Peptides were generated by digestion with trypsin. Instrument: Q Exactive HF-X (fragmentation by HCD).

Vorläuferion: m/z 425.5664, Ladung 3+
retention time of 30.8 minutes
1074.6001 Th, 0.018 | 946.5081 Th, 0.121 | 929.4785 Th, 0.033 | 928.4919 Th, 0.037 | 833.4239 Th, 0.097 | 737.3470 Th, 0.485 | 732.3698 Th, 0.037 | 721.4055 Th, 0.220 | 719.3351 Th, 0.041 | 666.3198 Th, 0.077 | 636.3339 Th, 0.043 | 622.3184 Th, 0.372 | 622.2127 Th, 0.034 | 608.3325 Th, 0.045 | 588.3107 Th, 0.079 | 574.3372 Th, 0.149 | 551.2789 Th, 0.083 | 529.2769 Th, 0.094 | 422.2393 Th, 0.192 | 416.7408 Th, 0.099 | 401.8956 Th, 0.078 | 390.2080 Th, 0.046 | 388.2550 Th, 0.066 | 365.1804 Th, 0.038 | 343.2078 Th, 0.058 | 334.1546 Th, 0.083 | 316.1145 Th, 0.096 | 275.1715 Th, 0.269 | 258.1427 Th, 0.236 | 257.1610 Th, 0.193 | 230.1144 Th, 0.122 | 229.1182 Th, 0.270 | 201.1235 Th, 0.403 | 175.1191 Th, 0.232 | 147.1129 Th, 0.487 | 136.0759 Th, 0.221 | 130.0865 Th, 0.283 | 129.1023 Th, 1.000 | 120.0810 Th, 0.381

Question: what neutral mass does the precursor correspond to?
It is 1273.677 Da, since (m/z − 1.00728) × 3 gives that value.

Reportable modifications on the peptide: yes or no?
No, none.

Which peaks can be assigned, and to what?
147.1129,y1 +K
275.1715,y2 +Q
732.3698,y5 +DRW
833.4239,y6 +T
946.5081,y7 +L
588.3107,y9^2 +TQ
201.1235,b2 +VT
129.1023,y1-18
130.0865,y1-17
257.1610,y2-18
258.1427,y2-17
928.4919,y7-18
929.4785,y7-17
529.2769,y8-17^2

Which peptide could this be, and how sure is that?
VTQLTDRWQK (confidence 98%)
Probable co-eluting peptide: LDAEFQK, charge 2, m/z 425.72; its peaks: b2 229.1182, y3 422.2393, y4 551.2789, y5 622.3184, y6 737.3470